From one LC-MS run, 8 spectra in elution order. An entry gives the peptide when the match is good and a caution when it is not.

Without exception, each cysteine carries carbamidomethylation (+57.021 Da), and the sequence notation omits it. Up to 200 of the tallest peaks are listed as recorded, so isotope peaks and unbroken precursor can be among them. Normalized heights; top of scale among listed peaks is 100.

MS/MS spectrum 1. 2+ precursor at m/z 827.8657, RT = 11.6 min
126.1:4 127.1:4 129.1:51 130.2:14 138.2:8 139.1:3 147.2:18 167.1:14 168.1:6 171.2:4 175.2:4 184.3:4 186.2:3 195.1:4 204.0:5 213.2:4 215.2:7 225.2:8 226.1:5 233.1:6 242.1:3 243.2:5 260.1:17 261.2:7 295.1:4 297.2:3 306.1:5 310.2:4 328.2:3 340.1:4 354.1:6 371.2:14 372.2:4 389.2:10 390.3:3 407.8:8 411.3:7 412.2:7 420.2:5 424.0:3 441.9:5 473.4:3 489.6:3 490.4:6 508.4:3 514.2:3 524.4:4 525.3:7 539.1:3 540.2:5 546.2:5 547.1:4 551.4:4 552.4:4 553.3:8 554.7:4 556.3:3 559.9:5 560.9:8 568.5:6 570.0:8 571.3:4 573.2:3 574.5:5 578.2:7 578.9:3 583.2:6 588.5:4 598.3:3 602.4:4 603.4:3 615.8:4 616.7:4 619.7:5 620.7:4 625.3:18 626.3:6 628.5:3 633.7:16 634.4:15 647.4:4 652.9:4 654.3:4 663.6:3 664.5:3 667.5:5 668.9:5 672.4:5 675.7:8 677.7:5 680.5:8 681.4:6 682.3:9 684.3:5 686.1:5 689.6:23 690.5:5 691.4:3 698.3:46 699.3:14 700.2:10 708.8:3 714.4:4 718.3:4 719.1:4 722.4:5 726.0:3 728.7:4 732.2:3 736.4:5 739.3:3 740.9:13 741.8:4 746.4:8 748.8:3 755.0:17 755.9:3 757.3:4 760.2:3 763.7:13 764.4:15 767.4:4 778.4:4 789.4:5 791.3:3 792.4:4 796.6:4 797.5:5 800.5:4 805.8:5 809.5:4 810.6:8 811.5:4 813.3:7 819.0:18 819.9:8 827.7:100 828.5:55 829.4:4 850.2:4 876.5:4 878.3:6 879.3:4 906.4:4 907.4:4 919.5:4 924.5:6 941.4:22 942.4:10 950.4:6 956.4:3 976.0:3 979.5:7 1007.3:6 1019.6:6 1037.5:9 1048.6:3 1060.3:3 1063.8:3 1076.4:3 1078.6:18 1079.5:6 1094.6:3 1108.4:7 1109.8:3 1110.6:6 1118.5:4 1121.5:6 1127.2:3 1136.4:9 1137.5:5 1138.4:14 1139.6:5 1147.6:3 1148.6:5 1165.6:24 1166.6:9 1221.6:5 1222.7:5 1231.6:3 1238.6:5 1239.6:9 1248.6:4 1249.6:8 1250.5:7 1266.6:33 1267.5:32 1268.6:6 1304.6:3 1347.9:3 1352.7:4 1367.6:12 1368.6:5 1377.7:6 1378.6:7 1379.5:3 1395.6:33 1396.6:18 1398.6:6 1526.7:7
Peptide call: none found

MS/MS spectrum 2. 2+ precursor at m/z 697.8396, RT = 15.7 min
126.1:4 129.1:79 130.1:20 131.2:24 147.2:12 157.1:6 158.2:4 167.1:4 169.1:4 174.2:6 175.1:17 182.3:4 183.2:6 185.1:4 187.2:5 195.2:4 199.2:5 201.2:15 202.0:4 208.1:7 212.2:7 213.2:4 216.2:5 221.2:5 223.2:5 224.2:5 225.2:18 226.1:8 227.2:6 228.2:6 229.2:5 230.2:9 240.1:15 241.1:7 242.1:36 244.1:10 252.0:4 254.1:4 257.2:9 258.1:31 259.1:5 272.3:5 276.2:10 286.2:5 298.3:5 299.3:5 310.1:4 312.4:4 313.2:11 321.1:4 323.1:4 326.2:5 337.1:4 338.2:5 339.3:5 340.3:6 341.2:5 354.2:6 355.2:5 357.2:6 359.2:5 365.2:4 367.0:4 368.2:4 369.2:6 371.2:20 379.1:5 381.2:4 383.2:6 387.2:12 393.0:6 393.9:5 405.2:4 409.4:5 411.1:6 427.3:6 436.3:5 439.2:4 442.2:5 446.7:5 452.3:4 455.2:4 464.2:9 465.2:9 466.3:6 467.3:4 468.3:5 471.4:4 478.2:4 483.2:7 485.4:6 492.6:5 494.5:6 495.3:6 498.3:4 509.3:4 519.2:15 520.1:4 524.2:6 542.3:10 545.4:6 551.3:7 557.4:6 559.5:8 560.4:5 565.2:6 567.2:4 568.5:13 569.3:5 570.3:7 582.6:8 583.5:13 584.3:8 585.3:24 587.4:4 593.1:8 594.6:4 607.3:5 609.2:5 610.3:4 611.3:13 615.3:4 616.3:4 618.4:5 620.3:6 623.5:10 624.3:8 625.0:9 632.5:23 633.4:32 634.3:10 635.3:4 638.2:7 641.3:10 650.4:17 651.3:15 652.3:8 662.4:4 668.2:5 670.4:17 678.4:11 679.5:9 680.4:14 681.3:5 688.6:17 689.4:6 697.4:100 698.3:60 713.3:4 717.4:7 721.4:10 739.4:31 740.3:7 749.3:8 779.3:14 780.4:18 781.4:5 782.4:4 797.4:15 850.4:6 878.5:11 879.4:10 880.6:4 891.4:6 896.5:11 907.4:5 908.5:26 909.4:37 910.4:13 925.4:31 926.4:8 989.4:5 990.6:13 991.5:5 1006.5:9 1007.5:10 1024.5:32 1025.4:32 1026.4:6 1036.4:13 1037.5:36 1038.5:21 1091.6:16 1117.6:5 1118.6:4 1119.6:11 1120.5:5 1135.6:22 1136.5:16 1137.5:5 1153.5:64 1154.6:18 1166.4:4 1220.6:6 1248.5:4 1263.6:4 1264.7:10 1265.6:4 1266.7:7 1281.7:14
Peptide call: IQEVGEPSKEEK with a sodium ion in place of a proton (+21.982 Da) (unlocalised)
Estimated confidence: 0.90
Competing matches: none
Protein match: Translocation protein SEC62 (SEC62, Q99442)
Peak assignments:
y1-18 129.1
y1 147.2
b2-17 225.2
b2 242.1
y2-18 258.1
y2 276.2
b3-17 354.2
b3 371.2
y3-18 387.2
y3 405.2
a4 442.2
b4-18 452.3
b5-18 509.3
y5 620.3
y11^2+ 641.3
b6 678.4
y6 717.4
y7-18 850.4
y8-18 907.4
y8-17 908.5
y8 925.4
y8 iso1 926.4
b9 990.6
b9 iso1 991.5
y9-18 1006.5
y9-17 1007.5
y9 1024.5
b10 1119.6
b10 iso1 1120.5
y10-18 1135.6
y10 1153.5
y10 iso1 1154.6
b11 1248.5
y11-18 1263.6
y11 1281.7

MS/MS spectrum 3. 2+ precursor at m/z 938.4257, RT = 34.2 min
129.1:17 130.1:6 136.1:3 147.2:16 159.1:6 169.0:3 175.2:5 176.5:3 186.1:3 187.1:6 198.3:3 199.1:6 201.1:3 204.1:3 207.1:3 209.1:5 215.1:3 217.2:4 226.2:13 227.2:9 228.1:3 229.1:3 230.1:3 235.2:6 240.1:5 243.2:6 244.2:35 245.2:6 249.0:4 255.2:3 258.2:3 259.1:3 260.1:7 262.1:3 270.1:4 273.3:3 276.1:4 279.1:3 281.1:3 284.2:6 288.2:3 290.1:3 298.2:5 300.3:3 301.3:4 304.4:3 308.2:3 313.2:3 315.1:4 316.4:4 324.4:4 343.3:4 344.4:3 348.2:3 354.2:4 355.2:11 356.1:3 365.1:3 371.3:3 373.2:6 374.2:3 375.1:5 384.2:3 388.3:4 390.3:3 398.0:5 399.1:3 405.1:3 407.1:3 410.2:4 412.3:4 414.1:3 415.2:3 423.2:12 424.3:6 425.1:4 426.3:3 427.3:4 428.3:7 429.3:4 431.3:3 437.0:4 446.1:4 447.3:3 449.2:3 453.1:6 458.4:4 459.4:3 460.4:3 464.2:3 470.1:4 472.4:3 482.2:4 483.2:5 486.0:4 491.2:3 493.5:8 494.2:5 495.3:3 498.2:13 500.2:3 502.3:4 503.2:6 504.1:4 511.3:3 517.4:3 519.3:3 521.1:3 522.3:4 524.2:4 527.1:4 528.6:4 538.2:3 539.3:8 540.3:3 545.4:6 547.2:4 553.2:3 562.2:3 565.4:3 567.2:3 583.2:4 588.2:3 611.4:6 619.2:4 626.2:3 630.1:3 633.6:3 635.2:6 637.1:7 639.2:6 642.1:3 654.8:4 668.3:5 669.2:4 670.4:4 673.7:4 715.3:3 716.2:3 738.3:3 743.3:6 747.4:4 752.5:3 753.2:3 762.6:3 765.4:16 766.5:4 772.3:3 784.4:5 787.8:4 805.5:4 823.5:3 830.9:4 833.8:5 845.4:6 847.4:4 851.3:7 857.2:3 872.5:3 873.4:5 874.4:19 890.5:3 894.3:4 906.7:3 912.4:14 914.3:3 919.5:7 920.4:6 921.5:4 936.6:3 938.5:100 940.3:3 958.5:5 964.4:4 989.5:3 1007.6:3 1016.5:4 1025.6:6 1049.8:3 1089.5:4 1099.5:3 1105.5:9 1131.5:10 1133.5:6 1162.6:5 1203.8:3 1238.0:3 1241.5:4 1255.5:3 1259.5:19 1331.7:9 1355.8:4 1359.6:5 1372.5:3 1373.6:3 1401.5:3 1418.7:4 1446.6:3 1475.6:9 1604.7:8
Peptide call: GEGGTTNPHIFPEGSEPK with a sodium ion in place of a proton (+21.982 Da); the site is not settled
Estimated confidence: 0.90
Competing matches: none
Protein match: Ubiquitin thioesterase OTUB1 (OTUB1, Q96FW1)
Peak assignments:
y1-18 129.1
y1 147.2
a2 159.1
b2-18 169.0
b2 187.1
b3-18 or y2-18 226.2
y2 or b3 244.2
b4 301.3
b5-18 384.2
y4 482.2
b6 503.2
y5 539.3
y5 iso1 540.3
y6 668.3
y7 765.4
y7 iso1 766.5
b9 851.3
y8 912.4
b10 964.4
y9 1025.6
y10 1162.6
y11 1259.5

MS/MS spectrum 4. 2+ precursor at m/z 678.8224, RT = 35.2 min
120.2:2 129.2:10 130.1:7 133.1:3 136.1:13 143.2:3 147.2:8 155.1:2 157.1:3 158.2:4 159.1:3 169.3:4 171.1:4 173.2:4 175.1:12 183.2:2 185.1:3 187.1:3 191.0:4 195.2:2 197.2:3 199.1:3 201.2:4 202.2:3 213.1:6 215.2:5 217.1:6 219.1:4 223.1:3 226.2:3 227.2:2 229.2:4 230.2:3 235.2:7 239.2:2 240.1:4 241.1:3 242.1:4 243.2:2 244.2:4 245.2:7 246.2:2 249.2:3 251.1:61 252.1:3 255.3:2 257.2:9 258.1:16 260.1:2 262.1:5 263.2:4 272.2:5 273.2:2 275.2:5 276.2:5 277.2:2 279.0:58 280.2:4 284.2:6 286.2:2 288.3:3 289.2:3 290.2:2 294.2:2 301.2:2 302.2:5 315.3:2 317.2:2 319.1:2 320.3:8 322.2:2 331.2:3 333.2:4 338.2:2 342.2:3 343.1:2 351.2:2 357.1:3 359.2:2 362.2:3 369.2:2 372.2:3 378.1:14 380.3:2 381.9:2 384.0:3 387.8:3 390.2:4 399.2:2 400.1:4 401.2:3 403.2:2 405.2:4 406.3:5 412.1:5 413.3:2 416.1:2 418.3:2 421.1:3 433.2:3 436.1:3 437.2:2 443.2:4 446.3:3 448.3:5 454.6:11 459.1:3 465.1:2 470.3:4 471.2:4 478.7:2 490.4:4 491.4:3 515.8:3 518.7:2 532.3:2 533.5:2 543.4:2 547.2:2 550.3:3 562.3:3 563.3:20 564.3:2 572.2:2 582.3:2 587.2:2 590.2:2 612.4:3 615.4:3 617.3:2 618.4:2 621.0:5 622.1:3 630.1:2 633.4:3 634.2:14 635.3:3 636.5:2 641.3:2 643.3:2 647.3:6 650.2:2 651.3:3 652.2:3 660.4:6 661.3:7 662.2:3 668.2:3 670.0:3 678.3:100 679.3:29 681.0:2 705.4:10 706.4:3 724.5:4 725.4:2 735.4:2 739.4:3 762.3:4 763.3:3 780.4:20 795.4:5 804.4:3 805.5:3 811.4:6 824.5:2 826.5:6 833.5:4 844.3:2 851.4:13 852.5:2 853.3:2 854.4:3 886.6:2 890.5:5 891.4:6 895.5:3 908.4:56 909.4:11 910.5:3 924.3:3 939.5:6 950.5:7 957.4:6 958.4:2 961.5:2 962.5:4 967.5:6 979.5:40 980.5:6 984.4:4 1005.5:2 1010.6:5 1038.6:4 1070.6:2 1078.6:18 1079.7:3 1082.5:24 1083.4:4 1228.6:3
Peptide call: unidentified

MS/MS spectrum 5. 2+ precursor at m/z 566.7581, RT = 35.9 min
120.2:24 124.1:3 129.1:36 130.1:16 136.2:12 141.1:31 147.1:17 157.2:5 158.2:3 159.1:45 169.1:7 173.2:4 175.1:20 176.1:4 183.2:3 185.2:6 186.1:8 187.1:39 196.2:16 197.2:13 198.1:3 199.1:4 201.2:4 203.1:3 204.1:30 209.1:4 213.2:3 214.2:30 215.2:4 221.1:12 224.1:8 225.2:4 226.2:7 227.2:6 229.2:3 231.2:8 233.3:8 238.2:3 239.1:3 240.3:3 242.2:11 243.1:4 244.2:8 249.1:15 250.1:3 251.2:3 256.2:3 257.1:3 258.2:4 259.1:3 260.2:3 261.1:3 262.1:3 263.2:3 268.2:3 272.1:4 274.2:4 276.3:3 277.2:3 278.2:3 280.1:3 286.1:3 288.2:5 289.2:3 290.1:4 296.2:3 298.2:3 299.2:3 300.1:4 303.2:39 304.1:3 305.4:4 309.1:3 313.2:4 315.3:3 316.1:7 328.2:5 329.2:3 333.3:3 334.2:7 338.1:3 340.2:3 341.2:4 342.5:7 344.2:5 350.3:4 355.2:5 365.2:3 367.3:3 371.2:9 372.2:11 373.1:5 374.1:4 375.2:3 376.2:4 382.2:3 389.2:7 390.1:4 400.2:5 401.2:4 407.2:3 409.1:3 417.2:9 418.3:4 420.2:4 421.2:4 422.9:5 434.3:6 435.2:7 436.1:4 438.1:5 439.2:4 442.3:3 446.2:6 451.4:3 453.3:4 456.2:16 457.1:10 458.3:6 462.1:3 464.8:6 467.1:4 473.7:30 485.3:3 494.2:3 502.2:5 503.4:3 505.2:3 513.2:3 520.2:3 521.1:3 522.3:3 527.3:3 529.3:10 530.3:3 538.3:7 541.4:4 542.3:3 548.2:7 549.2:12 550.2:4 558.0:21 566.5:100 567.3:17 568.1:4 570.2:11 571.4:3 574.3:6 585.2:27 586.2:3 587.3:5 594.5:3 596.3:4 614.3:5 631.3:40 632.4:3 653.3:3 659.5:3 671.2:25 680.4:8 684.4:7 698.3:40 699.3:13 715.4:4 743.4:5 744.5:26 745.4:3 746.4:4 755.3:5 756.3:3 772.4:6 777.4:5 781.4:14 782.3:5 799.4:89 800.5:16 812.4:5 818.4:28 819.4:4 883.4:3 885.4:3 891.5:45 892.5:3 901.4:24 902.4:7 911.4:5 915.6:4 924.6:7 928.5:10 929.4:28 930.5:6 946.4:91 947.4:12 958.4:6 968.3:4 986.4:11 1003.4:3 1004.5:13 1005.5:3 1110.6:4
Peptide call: GEFTIETEGK, carrying a sodium ion in place of a proton (+21.982 Da) at an undetermined site
Estimated confidence: 0.90
Competing matches: none
Protein match: Glycine--tRNA ligase (GARS1, P41250)
Peak assignments:
F immonium 120.2
y1-18 129.1
y1 147.1
a2 159.1
b2-18 169.1
y2-18 186.1
b2 187.1
y2 204.1
y3 333.3
b3 334.2
a4 407.2
b4-18 or y4-17 417.2
y4 434.3
b4 435.2
y8^2+ 473.7
b5 548.2
precursor-18^2+ 558.0
y5 585.2
y5 iso1 586.2
a6 671.2
y6 698.3
y7-18 781.4
y7 799.4
y7 iso1 800.5
a8 901.4
b8-18 911.4
y8-18 928.5
b8 929.4
b8 iso1 930.5
y8 946.4
y8 iso1 947.4
b9 986.4

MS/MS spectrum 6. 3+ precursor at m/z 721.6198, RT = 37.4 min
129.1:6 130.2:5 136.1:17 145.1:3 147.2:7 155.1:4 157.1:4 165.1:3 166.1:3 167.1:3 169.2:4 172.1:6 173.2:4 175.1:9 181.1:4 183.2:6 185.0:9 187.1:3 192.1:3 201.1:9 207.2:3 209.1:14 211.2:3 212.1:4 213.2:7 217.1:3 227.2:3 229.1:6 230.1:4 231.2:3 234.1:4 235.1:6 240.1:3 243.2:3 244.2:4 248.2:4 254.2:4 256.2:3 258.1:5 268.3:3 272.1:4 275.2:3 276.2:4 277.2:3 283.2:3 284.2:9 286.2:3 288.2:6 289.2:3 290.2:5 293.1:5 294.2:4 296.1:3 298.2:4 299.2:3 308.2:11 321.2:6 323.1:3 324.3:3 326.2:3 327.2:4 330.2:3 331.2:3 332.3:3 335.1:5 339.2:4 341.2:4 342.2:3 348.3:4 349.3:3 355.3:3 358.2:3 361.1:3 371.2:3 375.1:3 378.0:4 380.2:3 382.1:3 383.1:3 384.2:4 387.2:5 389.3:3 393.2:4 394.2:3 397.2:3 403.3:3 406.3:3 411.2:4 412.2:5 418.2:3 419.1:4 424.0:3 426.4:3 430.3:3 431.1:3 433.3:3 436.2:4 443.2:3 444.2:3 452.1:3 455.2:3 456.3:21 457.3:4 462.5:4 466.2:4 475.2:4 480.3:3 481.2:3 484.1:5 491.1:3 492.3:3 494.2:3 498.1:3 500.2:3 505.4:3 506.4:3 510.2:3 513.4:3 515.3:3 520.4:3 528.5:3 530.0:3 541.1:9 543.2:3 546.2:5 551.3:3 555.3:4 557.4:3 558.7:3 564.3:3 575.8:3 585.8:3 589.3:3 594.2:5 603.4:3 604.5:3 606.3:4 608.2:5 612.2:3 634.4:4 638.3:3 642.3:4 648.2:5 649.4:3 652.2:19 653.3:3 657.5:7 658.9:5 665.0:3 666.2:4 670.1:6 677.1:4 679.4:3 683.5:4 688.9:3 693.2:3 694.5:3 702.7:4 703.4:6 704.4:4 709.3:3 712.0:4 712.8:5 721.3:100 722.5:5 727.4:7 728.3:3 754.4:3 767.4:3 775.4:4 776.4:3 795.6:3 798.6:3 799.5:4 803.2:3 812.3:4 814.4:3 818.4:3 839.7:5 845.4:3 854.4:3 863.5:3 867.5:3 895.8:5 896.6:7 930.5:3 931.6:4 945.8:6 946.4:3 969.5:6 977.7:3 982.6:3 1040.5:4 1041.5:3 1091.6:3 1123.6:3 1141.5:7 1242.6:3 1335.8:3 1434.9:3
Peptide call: no reliable match

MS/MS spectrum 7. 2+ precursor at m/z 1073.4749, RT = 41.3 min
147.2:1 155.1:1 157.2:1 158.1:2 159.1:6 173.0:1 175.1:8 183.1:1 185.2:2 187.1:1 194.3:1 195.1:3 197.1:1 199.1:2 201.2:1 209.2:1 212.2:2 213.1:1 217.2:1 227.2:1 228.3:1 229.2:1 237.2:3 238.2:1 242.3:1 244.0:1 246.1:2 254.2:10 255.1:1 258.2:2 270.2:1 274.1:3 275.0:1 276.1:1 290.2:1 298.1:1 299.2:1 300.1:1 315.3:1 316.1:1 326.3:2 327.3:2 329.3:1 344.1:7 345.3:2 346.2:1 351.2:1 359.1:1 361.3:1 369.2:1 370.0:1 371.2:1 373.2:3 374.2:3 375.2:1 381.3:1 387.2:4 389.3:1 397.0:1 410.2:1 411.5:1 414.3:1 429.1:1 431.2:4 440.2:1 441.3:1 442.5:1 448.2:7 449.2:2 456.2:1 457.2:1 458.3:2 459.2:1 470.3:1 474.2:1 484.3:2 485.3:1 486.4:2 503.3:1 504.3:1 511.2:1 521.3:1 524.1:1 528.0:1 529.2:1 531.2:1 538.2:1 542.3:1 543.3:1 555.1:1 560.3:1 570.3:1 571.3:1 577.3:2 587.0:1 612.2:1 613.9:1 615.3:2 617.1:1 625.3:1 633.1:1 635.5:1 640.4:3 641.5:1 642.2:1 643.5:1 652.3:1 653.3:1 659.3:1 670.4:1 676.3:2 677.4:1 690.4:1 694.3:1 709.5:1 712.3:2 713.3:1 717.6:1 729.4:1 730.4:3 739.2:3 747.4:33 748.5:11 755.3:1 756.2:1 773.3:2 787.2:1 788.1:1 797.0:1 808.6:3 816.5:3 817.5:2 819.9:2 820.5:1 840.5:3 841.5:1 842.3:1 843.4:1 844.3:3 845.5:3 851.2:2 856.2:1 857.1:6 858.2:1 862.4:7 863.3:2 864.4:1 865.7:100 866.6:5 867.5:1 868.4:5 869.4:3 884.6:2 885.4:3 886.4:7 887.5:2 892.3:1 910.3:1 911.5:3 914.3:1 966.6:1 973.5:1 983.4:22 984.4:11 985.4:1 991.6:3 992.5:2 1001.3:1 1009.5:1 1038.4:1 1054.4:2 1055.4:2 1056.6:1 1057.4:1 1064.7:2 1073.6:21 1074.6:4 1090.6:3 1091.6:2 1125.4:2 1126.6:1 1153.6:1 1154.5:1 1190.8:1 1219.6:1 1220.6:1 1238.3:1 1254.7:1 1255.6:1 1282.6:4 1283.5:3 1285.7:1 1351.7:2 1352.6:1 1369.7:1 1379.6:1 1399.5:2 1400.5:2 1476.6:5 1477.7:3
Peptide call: EATDPRPCEVEN[Deamidated]AVESWR
Estimated confidence: 0.99
Competing matches: none
Modified residues: deamidation on N12 | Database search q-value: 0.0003 | Protein match: F-actin-capping protein subunit alpha-2 (CAPZA2, P47755) | Residues the ladder does not order: E1-D4, P5-R6, P7-E9, S16-W17
Peak assignments:
y1-17 158.1
W immonium 159.1
y1 175.1
a3 274.1
y2-17 344.1
y3-17 431.2
y3 448.2
y3 iso1 449.2
y4 577.3
y5 676.3
y5 iso1 677.4
y6-17 730.4
y6 747.4
y6 iso1 748.5
y7-18 844.3
y7 862.4
y7 iso1 863.3
y14^2+ 865.7
y8 991.6
y8 iso1 992.5
y9 1090.6
y9 iso1 1091.6
y12 1476.6
y12 iso1 1477.7

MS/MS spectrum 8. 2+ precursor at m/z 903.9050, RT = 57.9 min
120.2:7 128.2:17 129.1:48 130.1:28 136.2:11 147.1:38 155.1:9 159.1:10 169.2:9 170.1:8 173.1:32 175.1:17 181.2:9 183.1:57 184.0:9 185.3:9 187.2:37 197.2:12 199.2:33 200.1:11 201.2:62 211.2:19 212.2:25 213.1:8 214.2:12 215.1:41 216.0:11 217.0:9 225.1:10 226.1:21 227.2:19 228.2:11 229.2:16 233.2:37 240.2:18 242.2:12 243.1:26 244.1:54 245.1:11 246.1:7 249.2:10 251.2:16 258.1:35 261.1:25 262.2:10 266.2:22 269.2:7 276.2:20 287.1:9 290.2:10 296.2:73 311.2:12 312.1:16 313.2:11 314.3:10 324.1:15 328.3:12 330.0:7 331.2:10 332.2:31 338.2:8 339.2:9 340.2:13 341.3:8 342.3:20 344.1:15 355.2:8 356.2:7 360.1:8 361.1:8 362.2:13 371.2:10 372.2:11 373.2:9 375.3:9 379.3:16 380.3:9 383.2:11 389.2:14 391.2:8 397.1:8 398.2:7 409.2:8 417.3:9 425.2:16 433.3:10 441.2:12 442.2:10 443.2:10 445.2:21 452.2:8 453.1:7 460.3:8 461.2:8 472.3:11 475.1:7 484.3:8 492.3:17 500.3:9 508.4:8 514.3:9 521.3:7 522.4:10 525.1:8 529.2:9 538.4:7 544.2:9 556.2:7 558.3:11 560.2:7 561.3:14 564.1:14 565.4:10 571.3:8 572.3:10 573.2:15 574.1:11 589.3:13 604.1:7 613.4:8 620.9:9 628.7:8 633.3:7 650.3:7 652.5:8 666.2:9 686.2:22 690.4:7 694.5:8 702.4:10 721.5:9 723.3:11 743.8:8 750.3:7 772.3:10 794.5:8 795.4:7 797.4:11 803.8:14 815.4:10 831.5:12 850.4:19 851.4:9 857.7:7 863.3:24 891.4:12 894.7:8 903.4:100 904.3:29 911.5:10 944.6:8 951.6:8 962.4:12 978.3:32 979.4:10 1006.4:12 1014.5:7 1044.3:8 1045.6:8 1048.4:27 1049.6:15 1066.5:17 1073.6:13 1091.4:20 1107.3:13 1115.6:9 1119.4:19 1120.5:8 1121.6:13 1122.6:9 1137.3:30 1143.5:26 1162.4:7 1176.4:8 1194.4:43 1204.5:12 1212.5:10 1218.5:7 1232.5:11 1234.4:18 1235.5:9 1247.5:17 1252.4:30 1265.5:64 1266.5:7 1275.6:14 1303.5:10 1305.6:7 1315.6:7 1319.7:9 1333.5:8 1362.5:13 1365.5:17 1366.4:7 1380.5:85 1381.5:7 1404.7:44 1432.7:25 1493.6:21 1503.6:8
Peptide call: VTLLDASEYECEVEK and a sodium ion in place of a proton (+21.982 Da), position not fixed by the fragments
Estimated confidence: 0.90
Competing matches: none
Protein match: Band 4.1-like protein 1 (EPB41L1, Q9H4G0)
Peak assignments:
y1-18 129.1
y1 147.1
a2 173.1
b2-18 183.1
b2 201.2
y2-18 258.1
y2 276.2
b3-18 296.2
b4-18 409.2
a5 514.3
b6 613.4
y5 686.2
y7 978.3
y7 iso1 979.4
y8 1107.3
b10 1121.6
b10 iso1 1122.6
y9 1194.4
y10 1265.5
y10 iso1 1266.5
y11 1380.5
y11 iso1 1381.5
b12 1432.7
y12 1493.6

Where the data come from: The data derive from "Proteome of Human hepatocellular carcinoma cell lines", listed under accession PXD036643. Species: Homo sapiens. Recorded for this sample: run type: fraction series; strain: HCCLM3; material: cultured cells; health: hepatocellular carcinoma; medium: DMEM with 10% fetal bovine serum; extract: whole-cell lysate tryptic peptides, high-pH reversed-phase fractionated; fraction: 1. Digestion enzyme: trypsin. The spectra come from Q Exactive HF, and fragmentation was by HCD. Fragment masses are of low resolution, good to about 0.5 m/z.